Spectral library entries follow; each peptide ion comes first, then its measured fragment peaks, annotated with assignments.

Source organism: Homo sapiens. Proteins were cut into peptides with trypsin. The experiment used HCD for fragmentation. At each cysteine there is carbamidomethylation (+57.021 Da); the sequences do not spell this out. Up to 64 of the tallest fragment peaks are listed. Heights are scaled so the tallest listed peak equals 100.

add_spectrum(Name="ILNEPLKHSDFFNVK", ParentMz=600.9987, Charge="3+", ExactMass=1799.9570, mz_values=[199.183, 129.104, 993.491, 227.177, 442.056, 666.366, 187.146, 244.095, 856.416, 136.077, 226.084, 183.151, 110.513, 1265.444, 769.402, 147.115, 341.220, 1121.599, 1589.845, 216.099, 284.007, 120.083, 1108.684, 1050.078, 231.126, 654.369, 439.018, 110.519, 110.073, 130.088, 211.675, 216.375], intensity_values=[100, 53, 45, 33, 19, 17, 15, 15, 13, 13, 13, 12, 12, 12, 12, 11, 10, 10, 10, 10, 10, 9, 9, 9, 9, 9, 8, 7, 6, 6, 6, 6], ann=["a2", "y1-H2O", "y8", "b2", "", "y11²⁺", "", "int(NE)", "y7", "", "int(NE-H2O)", "", "", "", "y6", "y1", "b3", "y9", "", "int(NE-CO)", "", "imm F", "", "", "", "y5", "", "", "imm H", "y1-NH3", "", ""])
Chance of being right: 99%

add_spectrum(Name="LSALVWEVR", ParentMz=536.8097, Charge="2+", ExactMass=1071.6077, mz_values=[688.375, 589.307, 136.075, 872.495, 959.527, 260.087, 254.149, 801.459, 274.186, 183.112, 272.159, 786.433, 600.354, 345.176, 599.353, 887.480, 143.117, 201.123, 173.128, 327.165, 120.081, 175.118, 452.284, 185.127, 159.091, 264.155, 157.097, 282.179, 378.127, 157.133, 508.238, 785.430, 403.228, 373.170, 110.071, 129.102, 171.112, 423.149, 357.248, 185.091, 203.066, 490.228, 286.138, 147.112, 348.117, 251.102, 204.138, 137.116, 291.169, 309.155, 299.061, 249.159, 572.280, 223.107, 886.473, 268.128, 371.227, 319.164, 258.144, 159.076, 405.140, 130.065, 185.164, 155.118], intensity_values=[100, 98, 88, 74, 68, 63, 62, 52, 44, 41, 38, 36, 35, 35, 33, 29, 28, 27, 26, 26, 25, 24, 23, 17, 16, 15, 15, 15, 14, 14, 13, 13, 13, 12, 12, 12, 11, 11, 11, 11, 11, 10, 10, 10, 10, 9, 9, 9, 8, 8, 8, 8, 8, 7, 7, 7, 7, 7, 7, 6, 6, 6, 6, 6], ann=["y5", "y4", "", "y7", "y8", "", "b3-H2O", "y6", "y2", "b2-H2O", "b3", "", "", "", "", "", "", "b2", "a2", "", "", "y1", "", "int(AL)", "imm W", "", "", "", "", "int(AL-CO)", "", "", "y3", "", "", "", "", "", "", "", "", "", "", "", "", "", "", "", "", "", "", "", "y4-NH3", "", "", "", "int(SALV)", "", "", "int(SA)", "", "", "", ""])
Chance of being right: 99%

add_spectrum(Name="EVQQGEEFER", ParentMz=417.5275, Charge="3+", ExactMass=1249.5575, mz_values=[451.231, 175.119, 580.271, 102.055, 120.081, 183.113, 304.161, 339.166, 136.076, 562.263, 130.050, 240.098, 101.071, 211.108, 187.071, 201.123, 247.128, 253.093, 346.181, 129.102, 445.251, 110.071, 766.332, 403.227, 231.113, 158.092, 286.149, 297.120, 147.112, 241.081, 129.066, 298.103, 502.724, 524.243, 709.312, 229.119, 159.076, 232.140, 673.295, 691.305, 130.086, 217.107, 146.093, 689.266, 249.123, 635.280, 141.065, 116.070, 525.213, 269.124, 782.347, 226.120, 426.164, 357.143, 357.045, 507.219, 467.225, 748.311, 228.133, 434.204, 358.178, 173.128, 173.080, 277.117], intensity_values=[100, 90, 85, 81, 68, 63, 57, 41, 40, 33, 32, 29, 29, 28, 27, 25, 21, 19, 19, 18, 18, 18, 17, 17, 17, 16, 16, 15, 15, 10, 9, 9, 9, 8, 8, 8, 7, 7, 7, 7, 7, 7, 7, 7, 6, 6, 6, 6, 6, 6, 6, 6, 6, 6, 6, 6, 6, 6, 6, 5, 5, 5, 5, 5], ann=["y3", "y1", "y4", "a1", "imm F", "", "y2", "b3-H2O", "", "y4-H2O", "", "", "imm Q", "b2-H2O", "int(GE)", "a2", "", "", "", "", "", "", "y6", "", "", "y1-NH3", "y2-H2O", "", "", "", "", "", "y8-H2O²⁺", "b5-H2O", "y5", "b2", "int(GE-CO)", "", "", "y5-H2O", "", "", "", "", "int(EF-CO)", "", "", "", "", "", "b7-H2O", "y3²⁺", "", "", "", "", "b4-H2O", "y6-H2O", "int(VQ)", "y3-NH3", "", "", "", "int(EF)"])
Chance of being right: 99%

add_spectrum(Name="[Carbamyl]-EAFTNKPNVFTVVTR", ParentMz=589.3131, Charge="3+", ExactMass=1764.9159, mz_values=[1032.583, 120.081, 173.056, 129.102, 147.113, 102.055, 145.061, 575.351, 559.785, 244.093, 722.419, 581.284, 226.118, 422.269, 1140.647, 175.119, 849.487, 227.140, 130.087, 474.304, 880.500, 375.236, 136.076, 355.198, 260.197, 133.086, 173.128, 243.146, 724.416, 551.272, 216.098, 568.295, 173.092, 327.165, 580.797, 298.177, 311.170, 276.167, 191.118, 219.113, 199.070, 201.122, 850.479, 935.523, 821.481, 881.493, 209.091, 951.530, 221.127, 1015.555, 249.123, 110.071, 284.167, 551.766, 572.279, 212.102, 1014.559, 404.260, 721.422, 823.479, 345.155, 801.411, 571.327, 1160.676], intensity_values=[100, 86, 86, 78, 41, 41, 39, 33, 33, 30, 28, 25, 23, 22, 21, 20, 17, 16, 16, 15, 15, 14, 13, 12, 12, 12, 12, 11, 11, 10, 10, 10, 9, 9, 8, 8, 8, 7, 7, 7, 7, 7, 7, 7, 6, 6, 6, 6, 6, 6, 6, 6, 6, 6, 6, 6, 6, 6, 6, 5, 5, 5, 4, 4], ann=["y9", "imm F", "b1", "", "", "imm E", "a1", "y5", "", "b2", "y6", "", "", "", "", "y1", "", "", "", "y4", "", "y3", "", "", "", "", "int(TV-CO)", "int(NK)", "", "", "a2", "", "", "", "", "", "int(PNV)", "y2", "int(AF-CO)", "int(AF)", "", "int(TV)", "", "y8", "y7", "", "", "", "int(FT-CO)", "y9-NH3", "int(FT)", "", "", "", "", "int(PN)", "", "", "", "", "", "", "", "y10"])
Chance of being right: 99%

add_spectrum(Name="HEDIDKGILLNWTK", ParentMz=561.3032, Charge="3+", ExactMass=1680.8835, mz_values=[110.072, 120.081, 129.103, 159.092, 147.113, 130.066, 774.453, 136.076, 610.247, 130.087, 661.369, 267.109, 440.729, 234.124, 869.334, 504.200, 251.151, 248.162, 276.103, 389.180, 503.699, 382.136, 143.118, 548.287, 217.099, 226.119, 497.275, 495.219, 167.094, 944.560, 262.114, 175.120, 434.240, 239.115, 201.124, 223.157, 187.144, 398.185, 322.153, 341.219, 470.236, 235.146, 166.061, 244.130, 777.360, 273.136, 662.353, 333.179, 218.151, 364.126, 215.140, 249.099, 141.103, 102.056, 228.135, 262.142, 467.227, 301.129, 627.277, 698.347, 101.072, 795.365, 969.463, 138.066], intensity_values=[100, 80, 58, 39, 29, 24, 22, 21, 21, 21, 20, 18, 18, 16, 16, 16, 15, 15, 14, 14, 14, 14, 13, 12, 11, 10, 10, 10, 9, 9, 9, 9, 9, 9, 8, 8, 8, 8, 8, 7, 7, 7, 7, 7, 7, 7, 7, 7, 6, 6, 6, 6, 6, 6, 6, 6, 6, 6, 5, 5, 5, 5, 5, 5], ann=["imm H", "", "y1-H2O", "imm W", "y1", "", "y6", "", "b5", "y1-NH3", "y5", "b2", "", "", "", "", "", "y2", "", "b7-H2O²⁺", "", "b3", "", "y4", "", "", "", "b4", "", "y8", "", "", "y3", "a2", "", "", "", "b7²⁺", "", "int(LLN)", "", "", "", "int(DK)", "b7-H2O", "int(NW-CO)", "", "", "", "b3-H2O", "", "b2-H2O", "", "imm E", "int(LN)", "", "a4", "int(NW)", "", "", "", "b7", "", ""])
Chance of being right: 99%